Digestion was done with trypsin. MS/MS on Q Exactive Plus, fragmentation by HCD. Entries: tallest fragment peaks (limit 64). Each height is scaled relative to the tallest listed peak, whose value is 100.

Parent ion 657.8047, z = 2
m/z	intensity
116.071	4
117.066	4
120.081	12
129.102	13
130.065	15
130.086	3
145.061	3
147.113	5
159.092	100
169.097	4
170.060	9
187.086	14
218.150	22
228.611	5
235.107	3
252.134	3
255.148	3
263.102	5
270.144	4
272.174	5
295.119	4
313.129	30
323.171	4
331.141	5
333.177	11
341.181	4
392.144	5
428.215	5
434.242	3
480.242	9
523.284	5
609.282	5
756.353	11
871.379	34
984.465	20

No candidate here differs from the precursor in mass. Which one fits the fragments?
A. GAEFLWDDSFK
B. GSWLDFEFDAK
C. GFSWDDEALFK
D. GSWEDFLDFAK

Best fit: B

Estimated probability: 0.99
What each peak is: 159.092 Imm-W, 871.379 y(7), 313.129 b(3)-H2O, 218.150 y(2), 984.465 y(8), 129.102 y(1)-H2O, 120.081 Imm-F, 756.353 y(6), 333.177 y(3), 480.242 y(4), 392.144 int(DFE), 609.282 y(5), 263.102 int(DF), 331.141 b(3), 147.113 y(1), 117.066 a(2), 235.107 int(DF-CO), 130.086 y(1)-NH3, 145.061 b(2)